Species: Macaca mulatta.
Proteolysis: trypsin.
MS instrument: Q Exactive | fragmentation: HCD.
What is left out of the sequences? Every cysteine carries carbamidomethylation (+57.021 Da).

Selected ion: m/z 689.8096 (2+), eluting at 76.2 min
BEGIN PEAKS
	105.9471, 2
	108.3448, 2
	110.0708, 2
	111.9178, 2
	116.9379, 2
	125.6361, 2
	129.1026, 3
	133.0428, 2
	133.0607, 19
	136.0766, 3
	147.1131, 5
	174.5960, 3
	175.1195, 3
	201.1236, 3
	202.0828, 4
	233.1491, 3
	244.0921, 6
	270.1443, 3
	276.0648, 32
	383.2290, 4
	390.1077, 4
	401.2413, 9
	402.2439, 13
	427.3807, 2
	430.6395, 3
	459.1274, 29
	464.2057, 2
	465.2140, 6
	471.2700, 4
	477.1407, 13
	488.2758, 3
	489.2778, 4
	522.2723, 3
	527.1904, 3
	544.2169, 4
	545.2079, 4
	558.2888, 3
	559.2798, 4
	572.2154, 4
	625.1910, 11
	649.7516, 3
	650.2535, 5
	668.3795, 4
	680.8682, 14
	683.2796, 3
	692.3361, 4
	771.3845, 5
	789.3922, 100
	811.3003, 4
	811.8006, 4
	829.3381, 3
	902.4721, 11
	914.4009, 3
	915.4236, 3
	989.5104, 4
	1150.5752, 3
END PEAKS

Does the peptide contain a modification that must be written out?
No modification to report.

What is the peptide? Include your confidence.
DCNSLPGGLGTCK [99%]

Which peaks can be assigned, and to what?
129.1026 = y(1)-H2O, 133.0428 = imm C(cam), 147.1131 = y(1), 201.1236 = internal SL, 202.0828 = internal NS, 276.0648 = b(2), 390.1077 = b(3), 459.1274 = b(4)-H2O, 465.2140 = y(4), 477.1407 = b(4), 572.2154 = b(5)-H2O, 692.3361 = y(7), 771.3845 = y(8)-H2O, 789.3922 = y(8), 902.4721 = y(9), 914.4009 = b(9), 989.5104 = y(10)

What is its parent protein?
receptor protein-tyrosine kinase (EPHA5, F7GJT5), residues 136 to 148; number of other genes with the same peptide: 1.

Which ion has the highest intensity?
The peak at m/z 789.3922 is the ion y(8), which here means the last 8 residues (PGGLGTCK), charge 1+.

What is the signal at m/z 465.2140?
The peak at m/z 465.2140 belongs to y(4), i.e. the last 4 residues (GTCK), charge 1+.